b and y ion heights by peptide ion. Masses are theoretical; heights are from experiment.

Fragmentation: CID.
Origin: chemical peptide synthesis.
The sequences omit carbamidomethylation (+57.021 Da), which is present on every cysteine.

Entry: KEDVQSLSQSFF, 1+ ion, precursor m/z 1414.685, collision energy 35
{400.187, 1} [y_3] {472.240, 3} [b_4] {528.245, 1} [y_4] {600.299, 11} [b_5] {615.277, 2} [y_5] {687.331, 9} [b_6] {728.361, 1} [y_6] {800.415, 44} [b_7]
{815.393, 3} [y_7] {887.447, 22} [b_8] {943.452, 6} [y_8] {1015.505, 47} [b_9] {1042.520, 6} [y_9] {1102.537, 40} [b_10] {1157.547, 1} [y_10] {1249.606, 100} [b_11]
{1286.590, 3} [y_11]

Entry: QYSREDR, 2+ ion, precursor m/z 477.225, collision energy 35
{175.119, 87} [y_1] {268.135, 1} [b_4²⁺] {288.148, 1} [y_4²⁺] {290.146, 96} [y_2] {292.129, 1} [b_2] {331.664, 5} [y_5²⁺] {379.161, 6} [b_3] {390.170, 7} [b_6²⁺]
{413.196, 18} [y_6²⁺] {419.188, 21} [y_3] {535.262, 9} [b_4] {575.290, 4} [y_4] {662.322, 6} [y_5] {664.305, 100} [b_5] {779.332, 100} [b_6] {825.385, 5} [y_6]

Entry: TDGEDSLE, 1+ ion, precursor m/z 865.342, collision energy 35
{261.145, 1} [y_2] {274.103, 1} [b_3] {348.177, 1} [y_3] {403.146, 5} [b_4] {463.203, 3} [y_4] {518.173, 23} [b_5] {592.246, 2} [y_5] {605.205, 20} [b_6]
{649.268, 8} [y_6] {718.289, 100} [b_7] {764.294, 2} [y_7]

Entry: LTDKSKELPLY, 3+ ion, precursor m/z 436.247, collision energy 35
{182.081, 16} [y_1] {215.139, 2} [b_2] {229.634, 1} [b_4²⁺] {273.150, 1} [b_5²⁺] {295.165, 1} [y_2] {330.166, 1} [b_3] {337.198, 1} [b_6²⁺] {392.218, 2} [y_3]
{425.239, 1} [y_7²⁺] {458.261, 3} [b_4] {489.287, 1} [y_8²⁺] {505.302, 1} [y_4] {506.787, 3} [b_9²⁺] {545.293, 1} [b_5] {546.800, 3} [y_9²⁺] {563.329, 100} [b_10²⁺]
{597.324, 3} [y_10²⁺] {634.345, 1} [y_5] {673.388, 1} [b_6] {762.440, 1} [y_6] {802.430, 1} [b_7] {849.472, 1} [y_7] {915.515, 1} [b_8] {1012.567, 1} [b_9]

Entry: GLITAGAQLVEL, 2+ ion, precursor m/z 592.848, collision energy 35
{171.113, 1} [b_2] {261.145, 19} [y_2] {284.197, 7} [b_3] {360.213, 6} [y_3] {385.245, 15} [b_4] {456.282, 17} [b_5] {473.297, 26} [y_4] {513.303, 14} [b_6]
{584.340, 100} [b_7] {601.356, 23} [y_5] {672.393, 5} [y_6] {712.399, 30} [b_8] {729.414, 15} [y_7] {800.451, 16} [y_8] {825.483, 13} [b_9] {901.499, 19} [y_9]
{924.551, 47} [b_10] {1014.583, 1} [y_10] {1053.594, 29} [b_11]